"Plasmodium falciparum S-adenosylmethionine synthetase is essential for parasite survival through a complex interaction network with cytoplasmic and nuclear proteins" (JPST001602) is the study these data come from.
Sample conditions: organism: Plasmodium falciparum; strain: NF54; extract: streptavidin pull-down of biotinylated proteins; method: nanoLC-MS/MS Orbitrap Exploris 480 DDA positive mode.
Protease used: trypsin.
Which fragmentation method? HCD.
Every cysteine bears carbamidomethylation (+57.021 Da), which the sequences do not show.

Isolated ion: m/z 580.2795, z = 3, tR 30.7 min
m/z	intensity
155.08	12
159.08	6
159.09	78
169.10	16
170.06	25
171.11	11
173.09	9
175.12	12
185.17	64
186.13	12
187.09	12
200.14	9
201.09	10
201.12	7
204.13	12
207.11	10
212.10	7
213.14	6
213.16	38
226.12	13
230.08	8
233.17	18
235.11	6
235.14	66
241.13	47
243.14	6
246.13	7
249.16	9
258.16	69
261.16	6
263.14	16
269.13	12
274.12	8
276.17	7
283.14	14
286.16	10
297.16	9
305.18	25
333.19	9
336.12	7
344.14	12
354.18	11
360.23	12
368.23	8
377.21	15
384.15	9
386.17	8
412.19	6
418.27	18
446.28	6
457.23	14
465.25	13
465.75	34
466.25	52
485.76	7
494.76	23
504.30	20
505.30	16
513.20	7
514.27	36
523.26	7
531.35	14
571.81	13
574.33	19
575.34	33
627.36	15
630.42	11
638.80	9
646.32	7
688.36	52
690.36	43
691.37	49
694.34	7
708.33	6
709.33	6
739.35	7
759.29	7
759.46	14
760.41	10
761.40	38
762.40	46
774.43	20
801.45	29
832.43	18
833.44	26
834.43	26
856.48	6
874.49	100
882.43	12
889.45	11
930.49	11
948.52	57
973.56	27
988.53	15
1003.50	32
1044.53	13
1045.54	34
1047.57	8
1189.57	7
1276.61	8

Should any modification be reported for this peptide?
The answer is no.

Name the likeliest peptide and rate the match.
VYAESWNDFIHTTR [confident]

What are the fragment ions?
y1 175.12 | y2 276.17 | y3 377.21 | y4 514.27 | y5 627.36 | y6 774.43 | y7 889.45 | y8 1003.50 | y9 1189.57 | y10 1276.61 | y10 2+ 638.80 | b2 263.14 | y2-H2O 258.16 | y5-H2O 2+ 305.18 | a2 235.14 | immonium W 159.09
Another precursor seems to contribute: LVFLGEQAVGK/2 at m/z 580.84, with y2 204.13 | b2 213.16 | b3 360.23 | y7 688.36 | y8 801.45 | y9 948.52